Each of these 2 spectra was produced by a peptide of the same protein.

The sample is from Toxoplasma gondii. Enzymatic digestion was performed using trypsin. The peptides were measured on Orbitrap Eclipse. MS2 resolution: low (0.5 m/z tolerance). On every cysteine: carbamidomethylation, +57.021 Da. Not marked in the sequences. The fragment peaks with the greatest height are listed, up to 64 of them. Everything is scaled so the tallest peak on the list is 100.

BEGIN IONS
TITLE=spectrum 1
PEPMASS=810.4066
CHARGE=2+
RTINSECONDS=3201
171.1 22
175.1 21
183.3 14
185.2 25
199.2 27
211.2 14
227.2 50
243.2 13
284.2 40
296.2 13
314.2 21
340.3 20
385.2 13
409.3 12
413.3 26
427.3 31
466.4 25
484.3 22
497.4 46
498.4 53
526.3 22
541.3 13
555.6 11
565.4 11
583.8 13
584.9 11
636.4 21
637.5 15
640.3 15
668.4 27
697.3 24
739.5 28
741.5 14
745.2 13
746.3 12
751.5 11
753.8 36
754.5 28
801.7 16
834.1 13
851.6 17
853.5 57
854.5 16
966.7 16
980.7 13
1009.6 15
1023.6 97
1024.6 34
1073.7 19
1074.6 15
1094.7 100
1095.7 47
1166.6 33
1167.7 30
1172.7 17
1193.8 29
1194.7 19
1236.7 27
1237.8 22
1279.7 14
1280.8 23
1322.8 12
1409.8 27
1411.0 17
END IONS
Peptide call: LPSEVAGLNASDQYR
Confidence in the match: high
Identified fragments: 175.1 y1 | 183.3 a2 | 211.2 b2 | 409.3 b4-H2O | 427.3 b4 | 466.4 y3 | 498.4 a5 | 526.3 b5 | 636.4 b7-H2O | 668.4 y5 | 739.5 y6 | 753.8 y14(2+) | 801.7 prec-H2O(2+) | 853.5 y7 | 854.5 y7 M+1 | 966.7 y8 | 1023.6 y9 | 1024.6 y9 M+1 | 1094.7 y10 | 1095.7 y10 M+1 | 1193.8 y11 | 1194.7 y11 M+1 | 1322.8 y12 | 1409.8 y13 | 1411.0 y13 M+1

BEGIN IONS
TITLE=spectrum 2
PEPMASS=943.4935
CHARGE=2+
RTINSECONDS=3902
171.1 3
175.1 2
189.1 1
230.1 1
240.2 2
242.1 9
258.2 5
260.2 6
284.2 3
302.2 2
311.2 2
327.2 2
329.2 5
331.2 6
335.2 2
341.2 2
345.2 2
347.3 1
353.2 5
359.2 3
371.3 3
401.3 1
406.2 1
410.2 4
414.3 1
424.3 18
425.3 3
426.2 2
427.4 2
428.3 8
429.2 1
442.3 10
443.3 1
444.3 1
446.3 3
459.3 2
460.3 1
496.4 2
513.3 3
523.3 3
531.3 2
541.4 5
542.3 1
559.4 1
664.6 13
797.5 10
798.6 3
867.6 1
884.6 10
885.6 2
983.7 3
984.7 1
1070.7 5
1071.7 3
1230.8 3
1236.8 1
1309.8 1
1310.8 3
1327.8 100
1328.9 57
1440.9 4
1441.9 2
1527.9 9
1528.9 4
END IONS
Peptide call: TSAVSIPCSVSPQLQGVR
Confidence in the match: high
Identified fragments: 171.1 b2-H2O | 175.1 y1 | 242.1 b3-H2O | 260.2 b3 | 359.2 b4 | 428.3 b5-H2O | 429.2 b5-H2O M+1 | 442.3 y4-NH3 | 443.3 y4-NH3 M+1 | 446.3 b5 | 531.3 a6 | 541.4 b6-H2O | 542.3 b6-H2O M+1 | 664.6 y12(2+) | 797.5 y7 | 884.6 y8 | 983.7 y9 | 1070.7 y10 | 1230.8 y11 | 1310.8 y12-NH3 | 1327.8 y12 | 1328.9 y12 M+1 | 1440.9 y13 | 1441.9 y13 M+1 | 1527.9 y14 | 1528.9 y14 M+1

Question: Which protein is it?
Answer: NLI interacting factor family phosphatase (TGME49_202550, S8F348).